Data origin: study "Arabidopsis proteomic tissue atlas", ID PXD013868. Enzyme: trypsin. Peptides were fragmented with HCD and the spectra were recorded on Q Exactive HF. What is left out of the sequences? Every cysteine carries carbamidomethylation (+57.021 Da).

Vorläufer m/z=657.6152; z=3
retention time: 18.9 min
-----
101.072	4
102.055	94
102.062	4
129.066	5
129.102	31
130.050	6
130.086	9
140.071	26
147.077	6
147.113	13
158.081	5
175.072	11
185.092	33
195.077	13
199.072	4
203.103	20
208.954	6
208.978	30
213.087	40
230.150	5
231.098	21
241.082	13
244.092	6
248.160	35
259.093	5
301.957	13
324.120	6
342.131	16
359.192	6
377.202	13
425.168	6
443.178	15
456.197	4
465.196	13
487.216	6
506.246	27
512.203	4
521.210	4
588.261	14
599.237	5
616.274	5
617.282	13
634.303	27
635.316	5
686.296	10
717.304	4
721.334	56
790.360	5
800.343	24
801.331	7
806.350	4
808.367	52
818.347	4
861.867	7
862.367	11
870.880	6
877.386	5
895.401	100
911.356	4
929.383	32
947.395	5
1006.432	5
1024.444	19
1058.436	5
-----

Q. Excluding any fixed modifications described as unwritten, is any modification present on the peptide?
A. Negative.

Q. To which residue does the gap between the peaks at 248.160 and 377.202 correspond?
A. Between the peaks lies a gap of 129.042, matching glutamate (E), for which the residue mass is 129.043.

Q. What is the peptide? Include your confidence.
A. ETETKDNEESSSQEETK
Certainty: very strong

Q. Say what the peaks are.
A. 147.113 [y1+], 248.160 [y2+], 377.202 [y3+], 506.246 [y4+], 634.303 [y5+], 721.334 [y6+], 808.367 [y7+], 895.401 [y8+], 1024.444 [y9+], 806.350 [y14++], 870.880 [y15++], 231.098 [b2+], 818.347 [b7+], 947.395 [b8+], 129.102 [y1-H2O+], 130.086 [y1-NH3+], 230.150 [y2-H2O+], 359.192 [y3-H2O+], 617.282 [y5-NH3+], 790.360 [y7-H2O+], 877.386 [y8-H2O+], 1006.432 [y9-H2O+], 861.867 [y15-H2O++], 862.367 [y15-NH3++], 213.087 [b2-H2O+], 342.131 [b3-H2O+], 443.178 [b4-H2O+], 686.296 [b6-H2O+], 800.343 [b7-H2O+], 801.331 [b7-NH3+], 929.383 [b8-H2O+], 465.196 [b8-H2O++], 1058.436 [b9-H2O+], 102.055 [a1+], 203.103 [a2+], 147.077 [internal-SS-CO], 175.072 [internal-SS], 241.082 [internal-EE-H2O], 244.092 [internal-NE], 259.093 [internal-EE], 487.216 [internal-KDNE], 101.072 [immonium Q]

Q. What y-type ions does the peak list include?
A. y1, y2, y3, y4, y5, y6, y7, y8, y9, y14 and y15.

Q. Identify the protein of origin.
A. Uncharacterized protein (At2g22795, F4IKG5), residues 524 to 540 (other genes whose proteins hold it: 1).

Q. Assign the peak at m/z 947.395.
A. m/z 947.395 = b8+; the first 8 residues (ETETKDNE), charge 1+.

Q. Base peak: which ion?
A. The peak at m/z 895.401 comes from y8+, that is, the last 8 residues (SSSQEETK), charge 1+.